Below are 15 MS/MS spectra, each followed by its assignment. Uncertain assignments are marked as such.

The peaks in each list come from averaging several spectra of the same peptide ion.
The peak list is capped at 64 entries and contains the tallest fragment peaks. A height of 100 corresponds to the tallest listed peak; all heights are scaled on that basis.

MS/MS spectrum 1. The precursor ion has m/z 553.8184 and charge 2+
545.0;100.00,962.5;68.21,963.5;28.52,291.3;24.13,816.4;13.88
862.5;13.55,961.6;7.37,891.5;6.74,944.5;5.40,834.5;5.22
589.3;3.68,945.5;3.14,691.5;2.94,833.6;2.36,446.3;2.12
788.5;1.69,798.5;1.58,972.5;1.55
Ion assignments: {"545.0": "precursor-H2O++", "291.3": "y1", "816.4": "b7", "589.3": "a4", "798.5": "b7-H2O"}
Shortlist:
* [iTRAQ4plex]-TLEEAGAK[iTRAQ4plex] 0.60
* anything else 0.40

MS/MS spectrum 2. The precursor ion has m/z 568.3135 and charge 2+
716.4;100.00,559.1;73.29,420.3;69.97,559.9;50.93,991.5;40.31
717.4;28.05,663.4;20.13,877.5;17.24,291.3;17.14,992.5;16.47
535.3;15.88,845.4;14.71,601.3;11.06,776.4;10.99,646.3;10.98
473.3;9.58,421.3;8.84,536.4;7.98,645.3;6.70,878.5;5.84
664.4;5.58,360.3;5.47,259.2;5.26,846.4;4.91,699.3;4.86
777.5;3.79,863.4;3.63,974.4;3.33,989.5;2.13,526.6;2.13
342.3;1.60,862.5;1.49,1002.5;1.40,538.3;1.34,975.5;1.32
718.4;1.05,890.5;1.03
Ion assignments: {"716.4": "b5", "559.1": "precursor-H2O++", "420.3": "y2", "717.4": "b5 M+1", "663.4": "y4", "877.5": "y6", "291.3": "y1", "535.3": "y3", "845.4": "b6", "601.3": "b4", "776.4": "y5", "646.3": "y4-NH3", "473.3": "b3", "421.3": "y2 M+1", "645.3": "y4-H2O", "878.5": "y6 M+1", "664.4": "y4 M+1", "360.3": "b2", "259.2": "b1", "846.4": "b6 M+1", "699.3": "b5-NH3", "777.5": "y5 M+1", "342.3": "b2-H2O"}
Shortlist:
* [iTRAQ4plex]-NTIQDEK[iTRAQ4plex] 0.99
Residues the ladder does not order: none

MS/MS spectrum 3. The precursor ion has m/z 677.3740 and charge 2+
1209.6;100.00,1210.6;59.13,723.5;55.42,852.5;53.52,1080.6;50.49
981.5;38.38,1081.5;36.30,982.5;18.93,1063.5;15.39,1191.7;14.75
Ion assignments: {"723.5": "y3", "852.5": "y4", "1080.6": "y6", "981.5": "y5", "1081.5": "y6 M+1", "982.5": "y5 M+1", "1063.5": "b6"}
Shortlist:
* [iTRAQ4plex]-EVEEC[Carbamidomethyl]K[iTRAQ4plex]K[iTRAQ4plex] 0.99
Residues the ladder does not order: C5-K6

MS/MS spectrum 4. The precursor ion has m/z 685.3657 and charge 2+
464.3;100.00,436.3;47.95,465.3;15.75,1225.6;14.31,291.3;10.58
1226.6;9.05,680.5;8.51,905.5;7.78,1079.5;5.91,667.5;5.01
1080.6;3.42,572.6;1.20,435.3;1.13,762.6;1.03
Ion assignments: {"464.3": "b3", "436.3": "a3", "465.3": "b3 M+1", "291.3": "y1", "680.5": "y4", "1079.5": "b8", "1080.6": "b8 M+1"}
Shortlist:
* [iTRAQ4plex]-YGVPEPYEK[iTRAQ4plex] 0.90
Residues the ladder does not order: Y1-V3, P4-E5, P6-E8

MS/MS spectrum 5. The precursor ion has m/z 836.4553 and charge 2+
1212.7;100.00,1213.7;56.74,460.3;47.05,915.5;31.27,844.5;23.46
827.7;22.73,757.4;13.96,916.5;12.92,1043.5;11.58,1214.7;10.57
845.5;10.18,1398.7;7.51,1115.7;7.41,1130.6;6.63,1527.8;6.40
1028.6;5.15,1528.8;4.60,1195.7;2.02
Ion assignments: {"1212.7": "y12", "1213.7": "y12 M+1", "460.3": "b3", "915.5": "y9", "844.5": "y8", "827.7": "precursor-H2O++", "757.4": "b6", "916.5": "y9 M+1", "845.5": "y8 M+1", "1398.7": "y14", "1115.7": "y11", "1028.6": "y10", "1195.7": "y12-NH3"}
Shortlist:
* [iTRAQ4plex]-EGEPSIAPSLTLTGR 0.90
Residues the ladder does not order: G2-E3, P8-R15

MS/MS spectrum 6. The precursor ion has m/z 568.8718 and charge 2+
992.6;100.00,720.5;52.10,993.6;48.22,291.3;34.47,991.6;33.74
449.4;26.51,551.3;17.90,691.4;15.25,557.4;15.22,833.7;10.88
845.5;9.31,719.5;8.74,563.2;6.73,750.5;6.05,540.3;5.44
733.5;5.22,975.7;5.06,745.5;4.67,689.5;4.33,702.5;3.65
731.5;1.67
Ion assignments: {"720.5": "y6", "291.3": "y1", "449.4": "y3", "557.4": "b3-H2O", "702.5": "y6-H2O"}
Shortlist:
* [iTRAQ4plex]-K[iTRAQ4plex]GTITGK[iTRAQ4plex] 0.95
Residues the ladder does not order: G2-I4, T5-G6

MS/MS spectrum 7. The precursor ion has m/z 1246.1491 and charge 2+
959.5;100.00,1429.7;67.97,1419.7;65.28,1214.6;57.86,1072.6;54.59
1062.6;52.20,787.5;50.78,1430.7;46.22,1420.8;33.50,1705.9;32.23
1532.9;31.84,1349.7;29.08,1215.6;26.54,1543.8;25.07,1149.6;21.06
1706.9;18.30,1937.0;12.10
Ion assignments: {"959.5": "y10", "1429.7": "y15", "1419.7": "b12", "1214.6": "y13", "1072.6": "y11", "1062.6": "b8", "787.5": "y8", "1430.7": "y15 M+1", "1420.8": "b12 M+1", "1705.9": "y17", "1532.9": "b13", "1215.6": "y13 M+1", "1149.6": "b9", "1706.9": "y17 M+1"}
Shortlist:
* [iTRAQ4plex]-VQLAETYLSQAALGDANADAIGR 0.90
Residues the ladder does not order: V1-T6, Y7-L8, G14-D15, A16-R23

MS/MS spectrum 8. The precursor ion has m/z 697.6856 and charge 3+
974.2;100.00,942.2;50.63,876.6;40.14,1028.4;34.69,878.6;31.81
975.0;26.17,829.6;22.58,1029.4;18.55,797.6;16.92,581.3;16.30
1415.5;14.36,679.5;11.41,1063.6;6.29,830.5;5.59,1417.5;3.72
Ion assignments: {"1028.4": "b9", "878.6": "y5", "829.6": "y13++", "1029.4": "b9 M+1", "581.3": "b4", "1415.5": "b13", "1063.6": "y7"}
Shortlist:
* [iTRAQ4plex]-MSAM[Oxidation]SSASDNASDLK[iTRAQ4plex]K[iTRAQ4plex] 0.60
* [iTRAQ4plex]-M[Oxidation]SAMSSASDNASDLK[iTRAQ4plex]K[iTRAQ4plex] 0.30
Localization is not certain.

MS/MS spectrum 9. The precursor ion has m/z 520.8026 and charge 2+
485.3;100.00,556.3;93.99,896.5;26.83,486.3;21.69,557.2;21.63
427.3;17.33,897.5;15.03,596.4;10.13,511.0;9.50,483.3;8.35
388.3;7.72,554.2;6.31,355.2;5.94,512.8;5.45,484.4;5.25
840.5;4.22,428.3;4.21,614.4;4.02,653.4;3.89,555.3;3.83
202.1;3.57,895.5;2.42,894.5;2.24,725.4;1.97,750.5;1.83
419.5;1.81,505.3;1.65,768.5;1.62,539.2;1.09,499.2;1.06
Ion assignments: {"485.3": "y3", "556.3": "b4", "486.3": "y3 M+1", "557.2": "b4 M+1", "427.3": "b3", "596.4": "y4-H2O", "388.3": "y2", "428.3": "b3 M+1", "614.4": "y4", "653.4": "b5", "202.1": "b1", "725.4": "y5-NH3", "750.5": "b6", "539.2": "b4-NH3"}
Shortlist:
* [iTRAQ4plex]-GPQEPPK[iTRAQ4plex] 0.99
Residues the ladder does not order: P2-Q3

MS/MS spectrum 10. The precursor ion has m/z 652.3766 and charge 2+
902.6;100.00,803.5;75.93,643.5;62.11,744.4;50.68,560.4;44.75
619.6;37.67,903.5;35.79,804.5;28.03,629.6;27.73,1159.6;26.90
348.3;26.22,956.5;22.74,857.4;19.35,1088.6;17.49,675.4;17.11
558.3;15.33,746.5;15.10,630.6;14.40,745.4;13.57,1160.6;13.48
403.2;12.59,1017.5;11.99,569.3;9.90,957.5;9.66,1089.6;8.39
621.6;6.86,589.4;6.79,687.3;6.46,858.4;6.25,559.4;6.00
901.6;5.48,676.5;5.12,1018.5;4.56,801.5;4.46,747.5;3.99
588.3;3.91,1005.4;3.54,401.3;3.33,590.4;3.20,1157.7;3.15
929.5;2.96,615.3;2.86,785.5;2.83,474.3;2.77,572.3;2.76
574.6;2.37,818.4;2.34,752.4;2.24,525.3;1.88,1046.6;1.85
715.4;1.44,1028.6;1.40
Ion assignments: {"902.6": "y8", "803.5": "y7", "643.5": "precursor-H2O++", "744.4": "b7", "560.4": "y4", "903.5": "y8 M+1", "804.5": "y7 M+1", "348.3": "y2", "956.5": "b9", "857.4": "b8", "1088.6": "y10", "675.4": "y5", "558.3": "b5", "746.5": "y6", "745.4": "b7 M+1", "1017.5": "y9", "957.5": "b9 M+1", "1089.6": "y10 M+1", "858.4": "b8 M+1", "559.4": "b5 M+1", "676.5": "y5 M+1", "1018.5": "y9 M+1", "747.5": "y6 M+1", "785.5": "y7-H2O"}
Shortlist:
* [iTRAQ4plex]-AADVGADLVGK[iTRAQ4plex] 0.99
Residues the ladder does not order: G10-K11

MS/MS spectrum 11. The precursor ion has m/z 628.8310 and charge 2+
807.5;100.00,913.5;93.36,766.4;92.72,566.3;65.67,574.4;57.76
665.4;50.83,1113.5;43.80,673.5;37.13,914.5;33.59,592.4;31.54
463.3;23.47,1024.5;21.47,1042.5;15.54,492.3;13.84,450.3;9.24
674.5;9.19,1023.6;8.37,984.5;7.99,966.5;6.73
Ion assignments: {"913.5": "y6", "766.4": "y5", "566.3": "y3", "574.4": "b4-H2O", "665.4": "y4", "673.5": "b5-H2O", "914.5": "y6 M+1", "592.4": "b4", "463.3": "a3", "1024.5": "y7-NH3", "674.5": "b5-H2O M+1", "1023.6": "y7-H2O", "966.5": "b7"}
Shortlist:
* [iTRAQ4plex]-AQFTVDC[Carbamidomethyl]K[iTRAQ4plex] 0.99
Residues the ladder does not order: A1-Q2, D6-C7

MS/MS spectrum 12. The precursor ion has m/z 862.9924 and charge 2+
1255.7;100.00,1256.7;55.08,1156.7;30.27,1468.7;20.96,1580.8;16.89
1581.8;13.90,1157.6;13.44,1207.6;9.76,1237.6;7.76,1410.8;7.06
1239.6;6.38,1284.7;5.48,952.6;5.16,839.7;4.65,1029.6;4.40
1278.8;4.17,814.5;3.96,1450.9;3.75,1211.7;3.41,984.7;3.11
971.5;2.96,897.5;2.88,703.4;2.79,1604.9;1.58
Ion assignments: {"1255.7": "b11", "1256.7": "b11 M+1", "1156.7": "b10", "1157.6": "b10 M+1", "1237.6": "b11-H2O", "1410.8": "y13", "952.6": "y9-NH3", "1278.8": "y12-H2O", "1450.9": "y14-NH3"}
Shortlist:
* [iTRAQ4plex]-LGNVVEGNTQVPVVR 0.60
* anything else 0.40

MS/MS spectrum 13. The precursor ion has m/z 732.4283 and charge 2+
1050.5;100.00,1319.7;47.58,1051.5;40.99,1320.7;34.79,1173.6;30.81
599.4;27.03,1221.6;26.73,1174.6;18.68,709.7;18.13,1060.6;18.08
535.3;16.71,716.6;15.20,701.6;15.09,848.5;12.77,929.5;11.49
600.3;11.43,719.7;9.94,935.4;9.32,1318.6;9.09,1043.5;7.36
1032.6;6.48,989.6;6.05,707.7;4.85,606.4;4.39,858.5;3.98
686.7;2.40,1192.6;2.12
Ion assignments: {"1050.5": "y8", "1051.5": "y8 M+1", "1173.6": "b10", "599.4": "b5", "1174.6": "b10 M+1", "1060.6": "b9", "535.3": "y3", "848.5": "y6-NH3", "929.5": "b8", "600.3": "b5 M+1", "1043.5": "b9-NH3"}
Shortlist:
* [iTRAQ4plex]-VGIANQTTMLK[iTRAQ4plex] 0.99
Residues the ladder does not order: V1-I3, A4-N5, Q6-T8

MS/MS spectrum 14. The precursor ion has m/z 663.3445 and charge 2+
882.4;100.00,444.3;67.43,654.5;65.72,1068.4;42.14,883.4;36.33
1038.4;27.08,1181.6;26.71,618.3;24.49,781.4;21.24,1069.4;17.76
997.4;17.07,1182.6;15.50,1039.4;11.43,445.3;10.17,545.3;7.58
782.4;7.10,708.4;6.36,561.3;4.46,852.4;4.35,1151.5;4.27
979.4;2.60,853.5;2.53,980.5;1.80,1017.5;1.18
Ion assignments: {"882.4": "y8", "444.3": "b3", "654.5": "precursor-H2O++", "1068.4": "y10", "883.4": "y8 M+1", "1038.4": "b9", "618.3": "y6", "781.4": "y7", "1069.4": "y10 M+1", "997.4": "y9", "1039.4": "b9 M+1", "445.3": "b3 M+1", "545.3": "b4", "782.4": "y7 M+1", "708.4": "b5", "561.3": "y5", "852.4": "b7", "1151.5": "b10", "979.4": "y9-H2O", "853.5": "b7 M+1"}
Shortlist:
* [iTRAQ4plex]-LADTYGSGELR 0.99
Residues the ladder does not order: G8-E9

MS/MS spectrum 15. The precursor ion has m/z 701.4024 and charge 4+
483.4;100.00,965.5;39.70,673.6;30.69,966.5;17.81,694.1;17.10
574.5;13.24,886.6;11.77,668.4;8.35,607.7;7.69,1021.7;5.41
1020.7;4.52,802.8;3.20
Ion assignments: {"483.4": "b8++", "965.5": "b8", "673.6": "b12++", "966.5": "b8 M+1", "694.1": "y10++"}
Shortlist:
* [iTRAQ4plex]-LHPGGPFDPLGLAK[iTRAQ4plex]DPEQGALLK[iTRAQ4plex] 0.60
* anything else 0.40

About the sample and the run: In terms of species, the sample is from Arabidopsis thaliana. The data were collected using CID fragmentation. MS2 resolution: low (0.5 m/z tolerance).